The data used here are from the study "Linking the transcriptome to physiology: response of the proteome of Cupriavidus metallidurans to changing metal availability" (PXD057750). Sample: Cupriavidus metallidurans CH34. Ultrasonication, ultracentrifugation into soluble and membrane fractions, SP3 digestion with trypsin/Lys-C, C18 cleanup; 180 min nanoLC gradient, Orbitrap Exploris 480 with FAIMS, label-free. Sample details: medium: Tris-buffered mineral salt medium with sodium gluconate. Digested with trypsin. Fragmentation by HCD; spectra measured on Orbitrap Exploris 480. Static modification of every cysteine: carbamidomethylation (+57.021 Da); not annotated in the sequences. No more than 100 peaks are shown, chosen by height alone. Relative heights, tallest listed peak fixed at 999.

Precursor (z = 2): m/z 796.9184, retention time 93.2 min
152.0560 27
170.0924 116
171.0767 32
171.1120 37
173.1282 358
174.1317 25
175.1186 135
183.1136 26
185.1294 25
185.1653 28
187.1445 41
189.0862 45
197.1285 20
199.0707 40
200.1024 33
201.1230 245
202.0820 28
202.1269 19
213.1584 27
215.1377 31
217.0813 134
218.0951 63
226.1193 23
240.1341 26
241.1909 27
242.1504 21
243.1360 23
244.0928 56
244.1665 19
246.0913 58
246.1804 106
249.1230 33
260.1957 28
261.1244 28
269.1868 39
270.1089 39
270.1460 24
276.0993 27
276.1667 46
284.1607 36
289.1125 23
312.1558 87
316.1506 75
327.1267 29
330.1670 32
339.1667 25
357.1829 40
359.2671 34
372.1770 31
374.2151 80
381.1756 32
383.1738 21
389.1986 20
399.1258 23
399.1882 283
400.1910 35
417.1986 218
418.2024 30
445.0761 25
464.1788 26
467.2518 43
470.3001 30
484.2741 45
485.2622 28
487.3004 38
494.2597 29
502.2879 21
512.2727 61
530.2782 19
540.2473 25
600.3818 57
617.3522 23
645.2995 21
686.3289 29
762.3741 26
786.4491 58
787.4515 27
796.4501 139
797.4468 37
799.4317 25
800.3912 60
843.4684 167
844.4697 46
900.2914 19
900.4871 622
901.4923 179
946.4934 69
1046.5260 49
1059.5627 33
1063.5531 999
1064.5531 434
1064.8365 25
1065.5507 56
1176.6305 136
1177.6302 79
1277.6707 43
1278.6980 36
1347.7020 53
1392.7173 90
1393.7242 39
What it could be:
  SLDTIYGGGELLAQR (confidence 99%)
Modified residues: none | Formula: C69H113N19O24 | Precursor mass error: +1.0 ppm | Matched intensity: 73% | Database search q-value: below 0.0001 | Precursor neutral mass: 1591.822 Da
Assignments:
ion	m/z
a2	173.1282
a2+i	174.1317
y1	175.1186
b2-H2O	183.1136
int. LA	185.1294
int. TI-CO	187.1445
int. DT-CO	189.0862
int. TI-H2O	197.1285
int. DT-H2O	199.0707
int. AQ	200.1024
b2	201.1230
b2+i	202.1269
int. TI	215.1377
int. DT	217.0813
int. EL	243.1360
int. GGE	244.0928
int. LDT-H2O	312.1558
b3	316.1506
int. LDT	330.1670
y3-NH3	357.1829
y3	374.2151
b4-H2O	399.1882
b4-H2O+i	400.1910
b4	417.1986
b4+i	418.2024
y4	487.3004
a5	502.2879
b5-H2O	512.2727
b5	530.2782
y5	600.3818
y7	786.4491
y7+i	787.4515
y8	843.4684
y8+i	844.4697
y9	900.4871
y9+i	901.4923
y10-NH3	1046.5260
y10	1063.5531
y10+i	1064.5531
y10+2i	1065.5507
y11	1176.6305
y11+i	1177.6302
y12	1277.6707
y13	1392.7173
y13+i	1393.7242